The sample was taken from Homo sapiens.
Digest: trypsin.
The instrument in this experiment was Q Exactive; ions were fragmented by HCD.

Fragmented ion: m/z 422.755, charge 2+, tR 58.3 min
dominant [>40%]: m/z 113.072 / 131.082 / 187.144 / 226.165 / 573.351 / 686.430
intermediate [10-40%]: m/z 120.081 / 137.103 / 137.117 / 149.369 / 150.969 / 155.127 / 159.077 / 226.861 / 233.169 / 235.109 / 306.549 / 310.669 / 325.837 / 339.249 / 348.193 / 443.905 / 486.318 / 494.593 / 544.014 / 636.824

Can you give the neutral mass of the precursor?
In daltons, 843.495, from (m/z − 1.00728) × 2.

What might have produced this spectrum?
GTLSFIAK(+8) [99%]

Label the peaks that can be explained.
573.351 = y5, 131.082 = a2, 686.430 = y6, 226.165 = y2, 235.109 = int(SF), 120.081 = F immonium, 155.127 = y1, 159.077 = b2, 486.318 = y4, 339.249 = y3, 137.117 = y1-H2O, 348.193 = int(LSF)

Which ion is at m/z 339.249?
The peak at m/z 339.249 belongs to y3, i.e. the last 3 residues (IAK), charge 1+.

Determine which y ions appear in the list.
y1, y2, y3, y4, y5 and y6.